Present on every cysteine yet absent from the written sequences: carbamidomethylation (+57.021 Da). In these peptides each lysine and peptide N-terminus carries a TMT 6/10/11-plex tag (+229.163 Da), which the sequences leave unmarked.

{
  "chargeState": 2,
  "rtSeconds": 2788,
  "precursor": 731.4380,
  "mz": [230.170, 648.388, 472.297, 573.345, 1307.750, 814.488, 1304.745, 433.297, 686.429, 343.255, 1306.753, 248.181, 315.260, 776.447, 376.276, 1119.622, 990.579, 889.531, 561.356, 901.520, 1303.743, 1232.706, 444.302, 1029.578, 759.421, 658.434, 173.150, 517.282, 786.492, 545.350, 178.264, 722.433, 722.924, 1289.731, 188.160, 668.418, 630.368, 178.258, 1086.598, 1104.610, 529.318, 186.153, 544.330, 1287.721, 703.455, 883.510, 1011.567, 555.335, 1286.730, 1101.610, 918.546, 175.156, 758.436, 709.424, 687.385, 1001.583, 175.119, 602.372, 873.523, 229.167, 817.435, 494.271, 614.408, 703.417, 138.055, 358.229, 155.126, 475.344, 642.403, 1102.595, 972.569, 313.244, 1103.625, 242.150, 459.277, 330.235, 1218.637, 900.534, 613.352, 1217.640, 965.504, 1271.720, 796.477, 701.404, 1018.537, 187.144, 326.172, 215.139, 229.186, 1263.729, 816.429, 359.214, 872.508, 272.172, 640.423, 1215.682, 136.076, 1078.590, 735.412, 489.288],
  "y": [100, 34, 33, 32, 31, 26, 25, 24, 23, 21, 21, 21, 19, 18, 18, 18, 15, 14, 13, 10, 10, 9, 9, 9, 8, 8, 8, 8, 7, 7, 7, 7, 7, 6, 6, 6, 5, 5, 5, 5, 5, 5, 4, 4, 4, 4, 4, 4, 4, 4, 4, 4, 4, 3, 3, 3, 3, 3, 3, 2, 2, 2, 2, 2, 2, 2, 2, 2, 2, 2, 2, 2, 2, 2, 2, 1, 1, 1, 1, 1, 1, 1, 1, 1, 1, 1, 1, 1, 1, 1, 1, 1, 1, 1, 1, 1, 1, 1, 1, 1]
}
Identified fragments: y1 = 376.276, y2 = 433.297, y3 = 561.356, y4 = 648.388, y5 = 776.447, y6 = 889.531, y7 = 990.579, y8 = 1119.622, b1 = 343.255, b2 = 472.297, b3 = 573.345, b4 = 686.429, b5 = 814.488, b6 = 901.520, b7 = 1029.578, b8 = 1086.598, y3-NH3 = 544.330, y5-H2O = 758.436, y5-NH3 = 759.421, y6-NH3 = 872.508, y7-H2O = 972.569, y8-H2O = 1101.610, y8-NH3 = 1102.595, b3-H2O = 555.335, b4-H2O = 668.418, b5-H2O = 796.477, b6-H2O = 883.510, b7-H2O = 1011.567, a1 = 315.260, a2 = 444.302, a3 = 545.350, a4 = 658.434, a5 = 786.492, a6 = 873.523, a7 = 1001.583, prec-H2O 2+ = 722.433, prec-NH3 2+ = 722.924, int(TL-CO) = 187.144, int(TL) = 215.139, int(LQ) = 242.150, whole tag = 230.170
Sequence: LETLQSQGK (confidence 0.99)
Mods: only the fixed ones
Bonds covered: 8 of 8
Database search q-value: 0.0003
Residues the ladder does not order: none

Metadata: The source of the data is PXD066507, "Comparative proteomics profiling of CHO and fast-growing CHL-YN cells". Taxon: Cricetulus griseus. Recorded for this sample: tmt channels: CHO-K1-IgG cells, CHL-YN-IgG cells, lung tissue (triplicates); fraction: 12. Protein cleavage by trypsin. The fragmentation method was HCD, and the measurements were made on Orbitrap Fusion Lumos.